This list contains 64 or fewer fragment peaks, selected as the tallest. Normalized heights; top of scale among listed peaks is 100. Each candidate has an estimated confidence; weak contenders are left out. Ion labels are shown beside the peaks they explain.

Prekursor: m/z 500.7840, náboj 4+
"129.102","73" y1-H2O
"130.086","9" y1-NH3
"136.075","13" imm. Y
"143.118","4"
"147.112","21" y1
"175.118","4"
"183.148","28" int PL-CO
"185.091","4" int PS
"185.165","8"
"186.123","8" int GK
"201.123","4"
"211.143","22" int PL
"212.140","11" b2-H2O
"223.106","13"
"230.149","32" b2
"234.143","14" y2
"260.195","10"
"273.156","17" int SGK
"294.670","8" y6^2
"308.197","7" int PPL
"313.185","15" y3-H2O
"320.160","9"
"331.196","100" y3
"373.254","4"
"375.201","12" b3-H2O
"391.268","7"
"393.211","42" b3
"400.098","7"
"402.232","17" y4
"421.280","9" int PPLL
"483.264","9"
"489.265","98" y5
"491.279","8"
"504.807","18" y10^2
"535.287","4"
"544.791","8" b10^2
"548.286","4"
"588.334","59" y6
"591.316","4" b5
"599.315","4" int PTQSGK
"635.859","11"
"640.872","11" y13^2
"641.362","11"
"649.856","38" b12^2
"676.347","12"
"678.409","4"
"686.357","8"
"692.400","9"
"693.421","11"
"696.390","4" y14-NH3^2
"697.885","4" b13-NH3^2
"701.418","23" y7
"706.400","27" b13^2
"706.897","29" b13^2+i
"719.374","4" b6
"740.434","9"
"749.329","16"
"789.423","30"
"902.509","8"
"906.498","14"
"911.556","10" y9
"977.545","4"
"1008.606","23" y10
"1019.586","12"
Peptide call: TKYPTQSGKPPLLVSAPSK picked at isotope +1 (good)
Mods: none | Molecular formula: C91H151N23O27 | Intensity explained: 77% | Bonds covered: 13 of 18 | Source protein: ATP-dependent RNA helicase DDX24 (DDX24, Q9GZR7) | Residues: 807-825 | Taxon: Homo sapiens | Neutral mass: 1999.107 Da (M+1 peak)

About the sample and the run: This one is from Homo sapiens. The peptides come from proteins digested with trypsin. Fragmentation mode: HCD.